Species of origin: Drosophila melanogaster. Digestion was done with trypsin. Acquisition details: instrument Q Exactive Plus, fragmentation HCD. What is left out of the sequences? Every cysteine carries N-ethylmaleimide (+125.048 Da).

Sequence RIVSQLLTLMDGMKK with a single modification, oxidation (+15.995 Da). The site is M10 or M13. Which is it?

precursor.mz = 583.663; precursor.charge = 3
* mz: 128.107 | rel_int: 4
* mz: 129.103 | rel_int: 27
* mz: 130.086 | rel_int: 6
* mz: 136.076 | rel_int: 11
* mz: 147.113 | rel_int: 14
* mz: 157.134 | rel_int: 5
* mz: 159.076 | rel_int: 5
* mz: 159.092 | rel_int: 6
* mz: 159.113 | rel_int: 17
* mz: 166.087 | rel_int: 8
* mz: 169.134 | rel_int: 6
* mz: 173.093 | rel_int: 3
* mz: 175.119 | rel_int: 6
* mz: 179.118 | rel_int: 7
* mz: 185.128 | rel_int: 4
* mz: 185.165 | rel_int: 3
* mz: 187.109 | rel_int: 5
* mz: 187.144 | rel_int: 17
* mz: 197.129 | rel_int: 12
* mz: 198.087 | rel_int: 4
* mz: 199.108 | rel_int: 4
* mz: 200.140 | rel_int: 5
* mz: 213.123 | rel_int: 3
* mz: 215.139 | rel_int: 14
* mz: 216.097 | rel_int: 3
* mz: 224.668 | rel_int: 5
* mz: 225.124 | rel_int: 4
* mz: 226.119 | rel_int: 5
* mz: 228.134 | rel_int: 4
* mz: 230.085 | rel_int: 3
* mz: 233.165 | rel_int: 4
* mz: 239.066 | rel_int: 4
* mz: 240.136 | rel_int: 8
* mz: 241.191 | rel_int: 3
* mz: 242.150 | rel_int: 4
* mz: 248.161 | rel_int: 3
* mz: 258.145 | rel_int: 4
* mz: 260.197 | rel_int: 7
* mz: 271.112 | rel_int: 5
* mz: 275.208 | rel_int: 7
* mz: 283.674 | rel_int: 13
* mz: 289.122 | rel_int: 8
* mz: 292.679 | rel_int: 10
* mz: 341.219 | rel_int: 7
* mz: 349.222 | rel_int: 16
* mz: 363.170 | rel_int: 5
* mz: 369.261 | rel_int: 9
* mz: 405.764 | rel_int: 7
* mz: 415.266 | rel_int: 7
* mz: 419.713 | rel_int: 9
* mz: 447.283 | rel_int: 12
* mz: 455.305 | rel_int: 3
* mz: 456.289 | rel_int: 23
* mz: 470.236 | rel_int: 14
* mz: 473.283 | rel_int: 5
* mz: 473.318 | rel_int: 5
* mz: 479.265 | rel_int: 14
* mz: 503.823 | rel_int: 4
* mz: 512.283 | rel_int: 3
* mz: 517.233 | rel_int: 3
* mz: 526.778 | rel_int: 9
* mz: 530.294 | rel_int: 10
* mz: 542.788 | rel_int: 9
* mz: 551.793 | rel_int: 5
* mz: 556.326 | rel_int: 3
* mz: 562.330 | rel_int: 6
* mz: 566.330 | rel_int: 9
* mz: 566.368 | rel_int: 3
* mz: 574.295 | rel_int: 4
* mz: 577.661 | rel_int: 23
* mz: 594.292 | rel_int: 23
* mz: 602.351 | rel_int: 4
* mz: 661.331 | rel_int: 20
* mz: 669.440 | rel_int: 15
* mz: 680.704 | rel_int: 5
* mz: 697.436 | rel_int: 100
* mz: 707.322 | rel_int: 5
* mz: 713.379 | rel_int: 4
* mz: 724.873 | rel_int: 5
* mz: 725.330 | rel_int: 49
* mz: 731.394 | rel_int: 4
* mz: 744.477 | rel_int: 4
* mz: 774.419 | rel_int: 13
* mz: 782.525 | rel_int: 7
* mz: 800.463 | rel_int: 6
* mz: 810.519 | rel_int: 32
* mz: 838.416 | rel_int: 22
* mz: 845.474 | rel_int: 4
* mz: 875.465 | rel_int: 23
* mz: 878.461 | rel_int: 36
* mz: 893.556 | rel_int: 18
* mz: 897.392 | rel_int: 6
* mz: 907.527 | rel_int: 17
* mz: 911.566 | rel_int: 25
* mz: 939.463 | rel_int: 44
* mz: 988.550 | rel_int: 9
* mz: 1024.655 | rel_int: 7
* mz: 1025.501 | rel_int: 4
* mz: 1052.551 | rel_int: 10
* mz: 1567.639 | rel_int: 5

The evidence from y4²⁺ at 240.136, y4 at 479.265 and y5 at 594.292 fits M13 and not M10. Site = M13; peptide = RIVSQLLTLMDGM[+15.9949]KK.

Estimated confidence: very high, 99%
Peaks accounted for: 147.11 y1, 275.21 y2, 479.27 y4, 240.14 y4²⁺, 594.29 y5, 725.33 y6, 363.17 y6²⁺, 838.42 y7, 419.71 y7²⁺, 939.46 y8, 470.24 y8²⁺, 1052.55 y9, 526.78 y9²⁺, 369.26 b3, 456.29 b4, 292.68 b5²⁺, 697.44 b6, 349.22 b6²⁺, 810.52 b7, 405.76 b7²⁺, 911.57 b8, 1024.66 b9, 129.10 y1-H2O, 130.09 y1-NH3, 415.27 y4-CH4SO, 530.29 y5-CH4SO, 661.33 y6-CH4SO, 707.32 y6-H2O, 774.42 y7-CH4SO, 875.47 y8-CH4SO, 988.55 y9-CH4SO, 731.39 y13-H2O²⁺, 283.67 b5-H2O²⁺, 893.56 b8-H2O, 447.28 b8-H2O²⁺, 503.82 b9-H2O²⁺, 669.44 a6, 782.53 a7, 562.33 prec-CH4SO³⁺, 577.66 prec-H2O³⁺, 159.11 int VS-CO, 187.11 int VS, 187.14 int LT-CO, 197.13 int LT-H2O, 198.09 int SQ-H2O, 215.14 int LT, 216.10 int SQ, 242.15 int QL